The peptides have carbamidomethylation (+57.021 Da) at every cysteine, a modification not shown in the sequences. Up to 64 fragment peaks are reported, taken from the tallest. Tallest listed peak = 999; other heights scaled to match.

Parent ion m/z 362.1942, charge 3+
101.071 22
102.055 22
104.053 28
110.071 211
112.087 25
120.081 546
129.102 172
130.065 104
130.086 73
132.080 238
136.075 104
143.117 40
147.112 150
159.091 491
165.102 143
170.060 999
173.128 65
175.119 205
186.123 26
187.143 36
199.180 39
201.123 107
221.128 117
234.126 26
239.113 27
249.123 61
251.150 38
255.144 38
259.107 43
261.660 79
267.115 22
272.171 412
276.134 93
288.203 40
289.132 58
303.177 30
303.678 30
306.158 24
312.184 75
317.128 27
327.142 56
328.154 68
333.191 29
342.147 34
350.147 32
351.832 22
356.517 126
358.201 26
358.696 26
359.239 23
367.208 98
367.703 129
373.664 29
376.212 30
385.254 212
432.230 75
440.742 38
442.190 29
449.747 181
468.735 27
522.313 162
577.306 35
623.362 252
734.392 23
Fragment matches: Q immonium at 101.071, H immonium at 110.071, R-NH3 immonium at 112.087, F immonium at 120.081, W immonium at 159.091, y1 at 175.119, TH internal at 239.113, HL internal at 251.150, y2-NH3 at 255.144, y4²⁺ at 261.660, y2 at 272.171, FQ internal at 276.134, y5-H2O²⁺ at 303.177, a2 at 306.158, y5²⁺ at 312.184, b5-NH3²⁺ at 342.147, precursor-NH3³⁺ at 356.517, y6-H2O²⁺ at 367.208, y6-NH3²⁺ at 367.703, y6²⁺ at 376.212, y3 at 385.254, y7-H2O²⁺ at 440.742, y7²⁺ at 449.747, y4 at 522.313, y5 at 623.362, y6-NH3 at 734.392
Leading candidate: WFQTHLPR (prob. 99%)
Calculated monoisotopic mass: 1083.5614 Da | Precursor error: -0.6 ppm | Cleavages seen: 7 of 7 | Precursor neutral mass: 1083.561 Da

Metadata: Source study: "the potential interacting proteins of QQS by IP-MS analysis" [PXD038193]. organism=Arabidopsis thaliana. Sample details: material: anthers; time: flower stage 12-15; genotype: QQS overexpression (35S:QQS-Flag); extract: anti-FLAG immunoprecipitation. Protease used: trypsin. MS2 spectra: HCD, acquired on LTQ.